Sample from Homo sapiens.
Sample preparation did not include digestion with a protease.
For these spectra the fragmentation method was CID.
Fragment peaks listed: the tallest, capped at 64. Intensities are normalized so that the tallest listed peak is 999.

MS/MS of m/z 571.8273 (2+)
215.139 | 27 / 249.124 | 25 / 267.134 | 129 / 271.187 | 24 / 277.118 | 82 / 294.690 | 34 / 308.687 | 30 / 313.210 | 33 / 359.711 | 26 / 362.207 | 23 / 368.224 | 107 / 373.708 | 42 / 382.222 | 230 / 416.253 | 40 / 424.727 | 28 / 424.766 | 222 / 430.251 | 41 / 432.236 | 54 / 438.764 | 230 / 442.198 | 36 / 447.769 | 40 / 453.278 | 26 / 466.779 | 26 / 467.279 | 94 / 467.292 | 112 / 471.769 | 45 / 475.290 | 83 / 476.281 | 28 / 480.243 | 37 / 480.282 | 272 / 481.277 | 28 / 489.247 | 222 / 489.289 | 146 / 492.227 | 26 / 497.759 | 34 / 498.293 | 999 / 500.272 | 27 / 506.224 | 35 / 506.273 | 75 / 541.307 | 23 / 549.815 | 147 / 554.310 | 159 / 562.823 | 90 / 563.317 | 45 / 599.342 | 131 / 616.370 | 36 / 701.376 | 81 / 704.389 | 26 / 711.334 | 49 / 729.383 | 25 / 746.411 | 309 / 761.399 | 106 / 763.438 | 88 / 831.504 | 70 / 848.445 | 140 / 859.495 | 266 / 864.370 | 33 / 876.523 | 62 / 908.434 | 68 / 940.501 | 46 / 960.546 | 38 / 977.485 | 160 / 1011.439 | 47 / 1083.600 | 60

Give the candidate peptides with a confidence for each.
RRGFVFITF
Certainty: 99%

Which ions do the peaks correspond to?
249.12 → y2-18
267.13 → y2
308.69 → b5(2+)
313.21 → b2
362.21 → y3-18
373.71 → b6-17(2+)
382.22 → b6(2+)
430.25 → b7-17(2+)
438.76 → b7(2+)
480.28 → b8-18(2+)
489.29 → b8(2+)
500.27 → b4-17
562.82 → p-18(2+)
563.32 → p-17(2+)
599.34 → b5-17
616.37 → b5
746.41 → b6-17
763.44 → b6
859.50 → b7-17
876.52 → b7
960.55 → b8-17

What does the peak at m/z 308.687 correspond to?
Ion: b5(2+). m/z: 308.687. Corresponds to the first 5 residues (RRGFV), charge 2+.

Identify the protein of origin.
Heterogeneous nuclear ribonucleoprotein A/B (HNRNPAB, Q99729), residues 194 to 202.